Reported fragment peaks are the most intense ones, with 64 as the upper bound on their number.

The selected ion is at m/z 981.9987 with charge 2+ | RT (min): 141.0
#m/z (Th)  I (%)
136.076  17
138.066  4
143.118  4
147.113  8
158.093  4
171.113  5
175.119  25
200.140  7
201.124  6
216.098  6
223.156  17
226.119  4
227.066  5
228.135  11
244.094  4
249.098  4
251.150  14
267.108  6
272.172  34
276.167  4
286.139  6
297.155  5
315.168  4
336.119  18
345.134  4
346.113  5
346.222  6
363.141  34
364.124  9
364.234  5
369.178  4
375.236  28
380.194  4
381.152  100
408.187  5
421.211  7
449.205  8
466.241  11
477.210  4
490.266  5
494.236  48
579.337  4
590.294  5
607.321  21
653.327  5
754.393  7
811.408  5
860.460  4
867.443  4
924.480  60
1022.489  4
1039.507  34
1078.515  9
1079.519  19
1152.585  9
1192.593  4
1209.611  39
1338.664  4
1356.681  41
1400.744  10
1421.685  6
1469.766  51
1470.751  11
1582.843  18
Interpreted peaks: 175.12 (y1 +R) | 276.17 (y2 +T) | 375.24 (y3 +V) | 490.27 (y4 +D) | 653.33 (y5 +Y) | 1152.59 (y10) | 1209.61 (y11 +G) | 1356.68 (y12 +F) | 1469.77 (y13 +L) | 1582.84 (y14 +I) | 860.46 (y15^2 +H) | 244.09 (b2 +NE) | 381.15 (b3 +H) | 494.24 (b4 +I) | 607.32 (b5 +L) | 754.39 (b6 +F) | 811.41 (b7 +G) | 158.09 (y1-NH3) | 1192.59 (y11-NH3) | 1338.66 (y12-H2O) | 227.07 (b2-NH3) | 363.14 (b3-H2O) | 364.12 (b3-NH3) | 477.21 (b4-NH3) | 590.29 (b5-NH3) | 1022.49 (b9-NH3) | 1079.52 (b10-NH3) | 216.10 (a2) | 466.24 (a4) | 143.12 (internal-GL-CO) | 171.11 (internal-GL) | 201.12 (internal-VT) | 223.16 (internal-HI-CO) | 249.10 (internal-EH-H2O) | 251.15 (internal-HI) | 267.11 (internal-EH) | 286.14 (internal-GLN(deam)) | 364.23 (internal-HIL) | 380.19 (internal-EHI) | 136.08 (Imm-Y)
Proposed peptides:
1. NEHILFGLN(deam)GTIYDVTR	0.99
Chemical formula: C88H135N23O28
Monoisotopic mass: 1961.9847 Da
Error: -0.9 ppm
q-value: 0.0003
Protein's organism: Caenorhabditis elegans

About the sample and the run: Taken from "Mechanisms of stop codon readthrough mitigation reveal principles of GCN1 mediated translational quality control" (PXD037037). Organisms in this study: Caenorhabditis elegans and Homo sapiens. The protease here was trypsin. Setup: Q Exactive HF, HCD.